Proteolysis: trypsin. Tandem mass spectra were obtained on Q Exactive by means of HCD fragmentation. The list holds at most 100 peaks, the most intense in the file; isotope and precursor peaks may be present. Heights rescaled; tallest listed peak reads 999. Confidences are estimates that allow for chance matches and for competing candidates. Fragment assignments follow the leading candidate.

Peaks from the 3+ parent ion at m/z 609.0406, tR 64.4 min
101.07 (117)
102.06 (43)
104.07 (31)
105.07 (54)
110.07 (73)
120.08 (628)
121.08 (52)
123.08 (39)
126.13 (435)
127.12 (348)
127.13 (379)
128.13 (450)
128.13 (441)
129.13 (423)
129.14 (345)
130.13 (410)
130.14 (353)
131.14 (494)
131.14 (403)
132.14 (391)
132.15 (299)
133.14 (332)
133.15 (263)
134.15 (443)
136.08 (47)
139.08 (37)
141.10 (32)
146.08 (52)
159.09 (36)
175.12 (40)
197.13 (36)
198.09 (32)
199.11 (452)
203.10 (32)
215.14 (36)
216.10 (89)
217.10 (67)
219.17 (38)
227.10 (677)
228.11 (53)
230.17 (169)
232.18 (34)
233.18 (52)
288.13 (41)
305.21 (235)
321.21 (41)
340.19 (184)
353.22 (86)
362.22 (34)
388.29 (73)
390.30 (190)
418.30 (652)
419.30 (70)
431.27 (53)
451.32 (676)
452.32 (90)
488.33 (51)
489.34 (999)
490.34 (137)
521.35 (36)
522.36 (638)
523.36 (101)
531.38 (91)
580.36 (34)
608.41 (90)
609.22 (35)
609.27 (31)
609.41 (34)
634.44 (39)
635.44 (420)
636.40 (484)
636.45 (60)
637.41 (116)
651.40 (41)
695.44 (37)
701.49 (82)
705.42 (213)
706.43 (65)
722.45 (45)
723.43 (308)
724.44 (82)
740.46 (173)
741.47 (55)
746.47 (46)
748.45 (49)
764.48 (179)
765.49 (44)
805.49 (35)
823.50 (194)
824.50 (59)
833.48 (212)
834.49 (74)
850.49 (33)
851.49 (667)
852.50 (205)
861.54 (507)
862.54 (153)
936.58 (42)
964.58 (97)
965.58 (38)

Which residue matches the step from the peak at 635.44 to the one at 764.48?
The step is 129.04; glutamate (E) has residue mass 129.04 and matches it.

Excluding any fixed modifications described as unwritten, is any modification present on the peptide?
Yes. Modification list: a TMTpro tag on the N-terminus and a TMTpro tag on K11.

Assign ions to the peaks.
451.32 y1+ +K[TMTpro], 522.36 y2+ +A, 635.44 y3+ +L, 764.48 y4+ +E, 861.54 y5+ +P, 431.27 y5++, 418.30 b1+ +[TMTpro]-I, 489.34 b2+ +A, 636.40 b3+ +F, 723.43 b4+ +S, 851.49 b5+ +Q, 964.58 b6+ +I, 746.47 y4-H2O+, 705.42 b4-H2O+, 833.48 b5-H2O+, 390.30 a1+, 695.44 a4+, 823.50 a5+, 936.58 a6+, 198.09 internal SQ-H2O, 199.11 internal PE-CO, 216.10 internal SQ, 227.10 internal PE, 340.19 internal IPE, 101.07 imm. Q, 102.06 imm. E, 120.08 imm. F, 305.21 intact tag, 126.13 reporter, 127.12 reporter, 127.13 reporter, 128.13 reporter, 128.13 reporter, 129.13 reporter, 129.14 reporter, 130.13 reporter, 130.14 reporter, 131.14 reporter, 131.14 reporter, 132.14 reporter, 132.15 reporter, 133.14 reporter, 133.15 reporter, 134.15 reporter, 121.08 imm. F M+1, 228.11 internal PE M+1, 419.30 b1+ M+1, 452.32 y1+ M+1, 490.34 b2+ M+1, 523.36 y2+ M+1, 636.45 y3+ M+1, 637.41 b3+ M+1, 706.43 b4-H2O+ M+1, 724.44 b4+ M+1, 765.49 y4+ M+1, 824.50 a5+ M+1, 834.49 b5-H2O+ M+1, 852.50 b5+ M+1, 862.54 y5+ M+1, 965.58 b6+ M+1

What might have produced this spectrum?
  [TMTpro]-IAFSQIPELAK[TMTpro] 0.99